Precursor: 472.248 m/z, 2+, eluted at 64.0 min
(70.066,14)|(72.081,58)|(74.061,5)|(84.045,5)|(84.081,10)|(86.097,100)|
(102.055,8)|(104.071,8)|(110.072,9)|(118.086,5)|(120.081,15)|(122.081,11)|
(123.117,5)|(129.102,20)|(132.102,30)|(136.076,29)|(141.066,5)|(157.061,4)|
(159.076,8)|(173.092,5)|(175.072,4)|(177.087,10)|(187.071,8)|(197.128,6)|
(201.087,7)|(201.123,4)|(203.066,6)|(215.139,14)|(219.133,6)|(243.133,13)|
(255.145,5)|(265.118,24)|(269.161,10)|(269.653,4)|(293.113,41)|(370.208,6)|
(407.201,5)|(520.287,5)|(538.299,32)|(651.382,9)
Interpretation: YEIPATHL (confident, 99%)
Formula: C44H66N10O13
Calculated monoisotopic mass: 942.4811 Da
Share of listed intensity explained: 64%
Bond coverage: 5 of 7
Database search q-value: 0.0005
Protein: F-box/LRR-repeat protein 3 (FBXL3, Q9UKT7)
Taxon: Homo sapiens
Peak labels: y1 = 132.102 | y2 = 269.161 | y3 = 370.208 | y5 = 538.299 | y5 2+ = 269.653 | y6 = 651.382 | b2 = 293.113 | y5-H2O = 520.287 | a2 = 265.118 | int(AT) = 173.092 | int(EI-CO) = 215.139 | int(EI) = 243.133 | int(PATH) = 407.201 | imm. P = 70.066 | imm. T = 74.061 | imm. E-H2O = 84.045 | imm. L/I = 86.097 | imm. E = 102.055 | imm. H = 110.072 | imm. Y = 136.076

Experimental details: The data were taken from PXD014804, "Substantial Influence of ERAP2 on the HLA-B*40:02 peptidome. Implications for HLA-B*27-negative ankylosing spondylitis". The sample was sourced from Homo sapiens. Experimental condition: strain: HMy2.C1R transfected with HLA-B*40:02; material: B lymphoblastoid cells; extract: HLA class I-bound peptides (W6/32 immunoaffinity, acid elution). There was no protease digestion in this experiment. The instrument in this experiment was Q Exactive; ions were fragmented by HCD.